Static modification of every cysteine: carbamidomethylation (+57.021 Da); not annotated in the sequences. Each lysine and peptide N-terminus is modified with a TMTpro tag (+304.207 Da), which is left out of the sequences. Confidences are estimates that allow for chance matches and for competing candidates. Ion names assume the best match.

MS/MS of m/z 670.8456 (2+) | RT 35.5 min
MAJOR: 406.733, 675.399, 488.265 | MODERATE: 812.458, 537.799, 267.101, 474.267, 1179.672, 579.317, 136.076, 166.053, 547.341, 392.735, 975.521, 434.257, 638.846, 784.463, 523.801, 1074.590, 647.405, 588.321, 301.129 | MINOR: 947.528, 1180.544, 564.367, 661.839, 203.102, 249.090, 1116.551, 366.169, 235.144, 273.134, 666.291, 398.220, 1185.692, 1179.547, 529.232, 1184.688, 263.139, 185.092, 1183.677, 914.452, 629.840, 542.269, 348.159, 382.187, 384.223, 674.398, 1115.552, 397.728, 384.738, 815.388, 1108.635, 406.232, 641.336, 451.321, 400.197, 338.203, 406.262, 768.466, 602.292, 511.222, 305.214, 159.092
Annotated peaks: y1+ +M[Oxidation] = 166.053; y2+ +T = 267.101; y3+ +V = 366.169; y4+ +Y = 529.232; y5+ +H = 666.291; b1+ +E = 434.257; b2+ +L = 547.341; b3+ +Q = 675.399; b4+ +H = 812.458; b4++ = 406.733; b5+ +Y = 975.521; b5++ = 488.265; b6+ +V = 1074.590; b6++ = 537.799; b7++ +T = 588.321; y2-CH4SO+ = 203.102; y2-H2O+ = 249.090; y3-H2O+ = 348.159; y4-H2O+ = 511.222; y5-CH4SO+ = 602.292; b4-H2O++ = 397.728; b4-NH3++ = 398.220; b7-H2O++ = 579.317; a1+ = 406.262; a3+ = 647.405; a4+ = 784.463; a5+ = 947.528; prec-CH4SO++ = 638.846; prec-H2O++ = 661.839; int YV-CO = 235.144; int YV = 263.139; int HY-CO = 273.134; int HY = 301.129; int HYV = 400.197; int LQHY = 542.269; Imm-Y = 136.076; cleaved tag = 305.214
Interpretation: ELQHYVTM[Oxidation], 99%
Mods: oxidation on M8 | Formula: C53[13C]7H94N12[15N]2O18S | Calculated monoisotopic mass: 1339.6767 Da | Precursor error: -0.0 ppm | Share of listed intensity explained: 82% | Bonds covered: 7 of 7 | Organism: Mus musculus | Measured neutral mass: 1339.677 Da | Residues whose order the peaks leave open: none

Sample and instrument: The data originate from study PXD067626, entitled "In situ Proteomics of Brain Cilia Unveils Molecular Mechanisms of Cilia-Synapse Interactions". The sample was sourced from Mus musculus. Sample conditions: extract: streptavidin-enriched biotinylated proteins; fraction: fraction 4. enzyme=trypsin. Tandem mass spectra were obtained by HCD.